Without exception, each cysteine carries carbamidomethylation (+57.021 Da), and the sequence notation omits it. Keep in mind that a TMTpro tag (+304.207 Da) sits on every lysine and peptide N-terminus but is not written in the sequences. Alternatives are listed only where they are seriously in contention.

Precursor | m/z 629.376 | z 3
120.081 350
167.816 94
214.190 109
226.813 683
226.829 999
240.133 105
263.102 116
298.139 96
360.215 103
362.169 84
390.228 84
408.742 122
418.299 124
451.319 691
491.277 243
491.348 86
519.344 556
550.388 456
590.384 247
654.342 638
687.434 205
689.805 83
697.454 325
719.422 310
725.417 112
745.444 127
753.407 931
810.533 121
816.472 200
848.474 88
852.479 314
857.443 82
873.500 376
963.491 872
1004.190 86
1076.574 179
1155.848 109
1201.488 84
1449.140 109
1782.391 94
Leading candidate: ITAEEDILFVK, 65%; LTAEEDILFVK, 35%
I/L variants: identical fragment masses.
Fragment assignments, taking the likeliest candidate: imm(F) 120.081; b(1) 418.299; y(1) 451.319; a(2) 491.348; b(2) 519.344; y(2) 550.388; b(3) 590.384; y(3) 697.454; b(4) 719.422; y(4) 810.533; b(5) 848.474; b(6) 963.491; b(7) 1076.574

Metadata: The analysed material came from Bdellovibrio bacteriovorus HD100. Recorded for this sample: strain: HD100 and K-12 MG1655; material: cell pellet; genotype: wild type; medium: Ca/HEPES buffer. The protein sample was treated with trypsin for digestion. The instrument used was Orbitrap Fusion Lumos.